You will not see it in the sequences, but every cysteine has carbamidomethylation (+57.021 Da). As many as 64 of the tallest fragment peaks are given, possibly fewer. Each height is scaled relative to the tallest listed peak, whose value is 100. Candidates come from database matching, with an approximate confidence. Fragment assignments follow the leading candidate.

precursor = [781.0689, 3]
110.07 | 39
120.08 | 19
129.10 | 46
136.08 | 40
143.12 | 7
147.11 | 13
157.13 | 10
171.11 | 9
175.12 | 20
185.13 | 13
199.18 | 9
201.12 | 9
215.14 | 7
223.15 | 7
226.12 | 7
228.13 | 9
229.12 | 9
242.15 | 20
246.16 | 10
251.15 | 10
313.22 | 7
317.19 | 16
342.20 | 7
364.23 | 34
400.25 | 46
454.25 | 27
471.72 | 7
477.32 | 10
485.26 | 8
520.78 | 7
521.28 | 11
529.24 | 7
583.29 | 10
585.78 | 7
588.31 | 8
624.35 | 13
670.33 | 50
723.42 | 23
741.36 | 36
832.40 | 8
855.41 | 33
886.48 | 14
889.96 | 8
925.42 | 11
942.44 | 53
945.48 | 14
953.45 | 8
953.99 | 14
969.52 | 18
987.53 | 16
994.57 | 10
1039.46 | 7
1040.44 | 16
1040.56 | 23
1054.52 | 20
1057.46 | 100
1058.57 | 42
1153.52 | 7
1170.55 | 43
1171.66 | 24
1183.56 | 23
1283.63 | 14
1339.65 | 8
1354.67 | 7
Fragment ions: 175.12 (y1 +R), 246.16 (y2 +A), 317.19 (y3 +A), 454.25 (y4 +H), 583.29 (y5 +E), 670.33 (y6 +S), 741.36 (y7 +A), 855.41 (y8 +N), 942.44 (y9 +S), 471.72 (y9++), 1057.46 (y10 +D), 529.24 (y10++), 1170.55 (y11 +L), 585.78 (y11++), 1283.63 (y12 +L), 1354.67 (y13 +A), 364.23 (b3 +LLH), 477.32 (b4 +L), 624.35 (b5 +M[Oxidation]), 723.42 (b6 +V), 886.48 (b7 +Y), 987.53 (b8 +T), 1058.57 (b9 +A), 1171.66 (b10 +L), 925.42 (y9-NH3), 1039.46 (y10-H2O), 1040.44 (y10-NH3), 1153.52 (y11-NH3), 969.52 (b8-H2O), 485.26 (b8-H2O++), 994.57 (b9-CH4SO), 1040.56 (b9-H2O), 520.78 (b9-H2O++), 199.18 (a2), 157.13 (internal-AL-CO), 185.13 (internal-AL), 201.12 (internal-LD-CO), 223.15 (internal-LH-CO), 229.12 (internal-LD), 251.15 (internal-LH), 342.20 (internal-LLD), 110.07 (imm H), 136.08 (imm Y)
Proposed sequence: LLHLM[Oxidation]VYTALLDSNASEHAAR
How sure: near certain, 99%
Modifications: oxidation on M5
Precursor mass error: -2.0 ppm
Backbone bonds with an ion: 18 of 20
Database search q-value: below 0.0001
Order not shown by the fragments: L1-H3

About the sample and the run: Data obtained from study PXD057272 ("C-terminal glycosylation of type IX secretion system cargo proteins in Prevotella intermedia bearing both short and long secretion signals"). The sample material stems from Prevotella intermedia ATCC 25611 = DSM 20706. Experimental condition: strain: ATCC 25611; medium: brain-heart infusion and tryptic soy broth with hemin, vitamin K and cysteine; time: 24 h growth. Digestion enzyme: trypsin. Run on Orbitrap Fusion Lumos.